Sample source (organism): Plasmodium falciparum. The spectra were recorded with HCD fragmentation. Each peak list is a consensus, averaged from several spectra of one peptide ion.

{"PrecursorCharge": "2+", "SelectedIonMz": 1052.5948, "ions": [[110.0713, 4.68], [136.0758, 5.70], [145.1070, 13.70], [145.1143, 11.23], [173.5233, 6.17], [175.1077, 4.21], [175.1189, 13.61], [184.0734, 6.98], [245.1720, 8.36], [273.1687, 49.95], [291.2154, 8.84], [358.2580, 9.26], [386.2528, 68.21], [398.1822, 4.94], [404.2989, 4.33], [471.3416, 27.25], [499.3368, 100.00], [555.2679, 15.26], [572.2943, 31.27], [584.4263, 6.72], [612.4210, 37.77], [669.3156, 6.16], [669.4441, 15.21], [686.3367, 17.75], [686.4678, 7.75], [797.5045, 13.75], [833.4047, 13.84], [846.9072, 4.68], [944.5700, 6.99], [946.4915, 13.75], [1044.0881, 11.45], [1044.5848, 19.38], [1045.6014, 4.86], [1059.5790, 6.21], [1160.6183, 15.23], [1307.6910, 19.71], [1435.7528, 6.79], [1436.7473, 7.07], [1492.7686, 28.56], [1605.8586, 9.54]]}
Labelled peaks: y1 +R (175.1189), y4 +PWN (572.2943), y5 +N (686.3367), y6 +F (833.4047), y7 +L (946.4915), y8 +L (1059.5790), y9 +T (1160.6183), y10 +F (1307.6910), y11 +Q (1435.7528), y12 +G (1492.7686), y13 +L (1605.8586), b1 +(+144.10)-Q (273.1687), b2 +L (386.2528), b3 +L (499.3368), b4 +L (612.4210), b5 +G (669.4441), b6 +Q (797.5045), b7 +F (944.5700), y4-17 (555.2679), y5-17 (669.3156), a1 (245.1720), a2 (358.2580), a3 (471.3416), a4 (584.4263), precursor-17^2 (1044.0881), NPW internal (398.1822), tag ion (145.1070), precursor-17^2 iso1 (1044.5848), y11 iso1 (1436.7473)
Rank 1: (+144.10)-QLLLGQFTLLFNPWNR
Estimated confidence: high, 99%
Alternatives: none in contention
Molecular formula: C98[13C]3H154N25[15N]O23
Monoisotopic mass: 2103.1751 Da
Share of listed intensity explained: 90%
Cleavages seen: 13 of 15
Order not fixed by the main ion series: P13-N15